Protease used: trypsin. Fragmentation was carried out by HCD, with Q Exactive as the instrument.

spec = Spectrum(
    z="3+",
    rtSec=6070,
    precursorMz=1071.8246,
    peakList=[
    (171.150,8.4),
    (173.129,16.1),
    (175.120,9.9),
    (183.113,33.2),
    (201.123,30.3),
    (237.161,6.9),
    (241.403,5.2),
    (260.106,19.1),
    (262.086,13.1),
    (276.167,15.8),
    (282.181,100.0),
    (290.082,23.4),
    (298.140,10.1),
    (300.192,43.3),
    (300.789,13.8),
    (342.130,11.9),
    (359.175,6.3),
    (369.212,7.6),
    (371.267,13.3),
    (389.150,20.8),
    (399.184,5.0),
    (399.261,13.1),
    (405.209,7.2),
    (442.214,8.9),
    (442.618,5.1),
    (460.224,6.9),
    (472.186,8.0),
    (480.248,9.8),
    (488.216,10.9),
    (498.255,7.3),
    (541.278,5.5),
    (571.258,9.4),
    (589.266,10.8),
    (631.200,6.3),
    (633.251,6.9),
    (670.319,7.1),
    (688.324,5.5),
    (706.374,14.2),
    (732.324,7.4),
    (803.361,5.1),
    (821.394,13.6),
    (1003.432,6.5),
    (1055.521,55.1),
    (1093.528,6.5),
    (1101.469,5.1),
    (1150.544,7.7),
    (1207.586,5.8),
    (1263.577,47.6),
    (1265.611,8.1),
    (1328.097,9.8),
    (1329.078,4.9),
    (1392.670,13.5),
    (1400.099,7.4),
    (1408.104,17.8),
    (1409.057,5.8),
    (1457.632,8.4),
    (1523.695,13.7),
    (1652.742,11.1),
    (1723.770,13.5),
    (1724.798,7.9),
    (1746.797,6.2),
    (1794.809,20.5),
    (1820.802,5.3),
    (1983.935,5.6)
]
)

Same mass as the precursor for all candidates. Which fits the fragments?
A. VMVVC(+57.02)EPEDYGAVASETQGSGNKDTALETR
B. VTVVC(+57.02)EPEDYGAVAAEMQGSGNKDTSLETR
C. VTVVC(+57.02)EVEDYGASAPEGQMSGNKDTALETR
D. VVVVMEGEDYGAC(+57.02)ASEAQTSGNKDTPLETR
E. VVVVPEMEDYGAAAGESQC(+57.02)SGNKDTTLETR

B

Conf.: 0.99
Identified fragments:
y1: 175.120
y2: 276.167
y3: 405.209
y6: 706.374
y7: 821.394
y11: 1207.586
y13: 1392.670
y14: 1523.695
y15: 1652.742
y16: 1723.770
y17: 1794.809
y22^2: 1150.544
y24^2: 1263.577
y25^2: 1328.097
y26^2: 1408.104
y27^2: 1457.632
b2: 201.123
b3: 300.192
b4: 399.261
b6: 688.324
b2-H2O: 183.113
b3-H2O: 282.181
b5-H2O: 541.278
b6-H2O: 670.319
a2: 173.129
a4: 371.267
VC(+57.02) internal: 260.106
C(+57.02)E-CO internal: 262.086
C(+57.02)E internal: 290.082
PED internal: 342.130
VVC(+57.02) internal: 359.175
VC(+57.02)E internal: 389.150
TVVC(+57.02) internal: 460.224
VVC(+57.02)E internal: 488.216
PEDYGA internal: 633.251